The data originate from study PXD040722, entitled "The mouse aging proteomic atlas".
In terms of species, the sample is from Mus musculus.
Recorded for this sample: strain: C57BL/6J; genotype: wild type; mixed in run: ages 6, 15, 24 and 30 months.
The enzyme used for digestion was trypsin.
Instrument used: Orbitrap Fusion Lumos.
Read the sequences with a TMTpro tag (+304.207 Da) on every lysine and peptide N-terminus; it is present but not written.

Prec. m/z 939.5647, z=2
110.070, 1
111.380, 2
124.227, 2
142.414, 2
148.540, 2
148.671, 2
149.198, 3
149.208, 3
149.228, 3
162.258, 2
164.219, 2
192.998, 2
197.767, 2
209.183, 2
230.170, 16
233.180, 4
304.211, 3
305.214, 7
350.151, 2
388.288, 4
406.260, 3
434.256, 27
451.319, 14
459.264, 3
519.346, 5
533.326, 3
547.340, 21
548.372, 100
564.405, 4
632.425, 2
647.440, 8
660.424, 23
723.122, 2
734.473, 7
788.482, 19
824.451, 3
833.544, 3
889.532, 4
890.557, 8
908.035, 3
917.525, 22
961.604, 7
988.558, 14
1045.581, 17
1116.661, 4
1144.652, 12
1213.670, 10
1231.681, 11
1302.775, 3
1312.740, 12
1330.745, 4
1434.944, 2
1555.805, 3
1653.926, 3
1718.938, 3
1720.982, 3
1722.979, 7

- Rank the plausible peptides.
  ELLQEAGVSVPK
Match confidence: 0.99

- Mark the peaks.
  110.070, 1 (n/a)
111.380, 2 (n/a)
124.227, 2 (n/a)
142.414, 2 (n/a)
148.540, 2 (n/a)
148.671, 2 (n/a)
149.198, 3 (n/a)
149.208, 3 (n/a)
149.228, 3 (n/a)
162.258, 2 (n/a)
164.219, 2 (n/a)
192.998, 2 (n/a)
197.767, 2 (n/a)
209.183, 2 (n/a)
230.170, 16 (n/a)
233.180, 4 (n/a)
304.211, 3 (n/a)
305.214, 7 (tag ion)
350.151, 2 (n/a)
388.288, 4 (n/a)
406.260, 3 (a1)
434.256, 27 (b1)
451.319, 14 (y1)
459.264, 3 (n/a)
519.346, 5 (a2)
533.326, 3 (n/a)
547.340, 21 (b2)
548.372, 100 (y2)
564.405, 4 (n/a)
632.425, 2 (a3)
647.440, 8 (y3)
660.424, 23 (b3)
723.122, 2 (n/a)
734.473, 7 (y4)
788.482, 19 (b4)
824.451, 3 (n/a)
833.544, 3 (y5)
889.532, 4 (a5)
890.557, 8 (y6)
908.035, 3 (n/a)
917.525, 22 (b5)
961.604, 7 (y7)
988.558, 14 (b6)
1045.581, 17 (b7)
1116.661, 4 (a8)
1144.652, 12 (b8)
1213.670, 10 (b9-18)
1231.681, 11 (b9)
1302.775, 3 (n/a)
1312.740, 12 (b10-18)
1330.745, 4 (b10)
1434.944, 2 (n/a)
1555.805, 3 (n/a)
1653.926, 3 (n/a)
1718.938, 3 (n/a)
1720.982, 3 (n/a)
1722.979, 7 (n/a)

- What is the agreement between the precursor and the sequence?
  The error is +1.6 ppm, given a calculated m/z of 939.5632.